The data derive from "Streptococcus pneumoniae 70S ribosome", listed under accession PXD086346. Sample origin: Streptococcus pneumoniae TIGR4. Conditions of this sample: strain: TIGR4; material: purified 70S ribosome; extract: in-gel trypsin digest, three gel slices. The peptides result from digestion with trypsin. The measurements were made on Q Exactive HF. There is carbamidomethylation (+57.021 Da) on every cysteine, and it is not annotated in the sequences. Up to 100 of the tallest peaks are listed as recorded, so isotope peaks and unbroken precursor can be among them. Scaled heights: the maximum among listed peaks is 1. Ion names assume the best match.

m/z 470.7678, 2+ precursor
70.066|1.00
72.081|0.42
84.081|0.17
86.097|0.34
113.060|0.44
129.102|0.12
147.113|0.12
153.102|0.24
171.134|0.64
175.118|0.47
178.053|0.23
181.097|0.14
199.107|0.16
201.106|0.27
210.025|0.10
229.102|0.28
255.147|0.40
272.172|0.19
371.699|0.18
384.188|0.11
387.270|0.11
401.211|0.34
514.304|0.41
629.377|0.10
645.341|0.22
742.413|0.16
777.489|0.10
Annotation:
70.066,imm P
72.081,imm V
86.097,imm L/I
175.118,y1
201.106,PM-CO internal
229.102,PM internal
371.699,y6++
384.188,y3-NH3
401.211,y3
514.304,y4
645.341,y5
Peptide matches:
- VVPMLPER [confident]
Chemical formula: C42H73N11O11S
Theoretical neutral mass: 939.5212 Da
Precursor error: -0.1 ppm
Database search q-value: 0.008
Protein: Ribonuclease R (rnr, A0A0H2UPW1)
Residues: 319-326
Neutral mass: 939.521 Da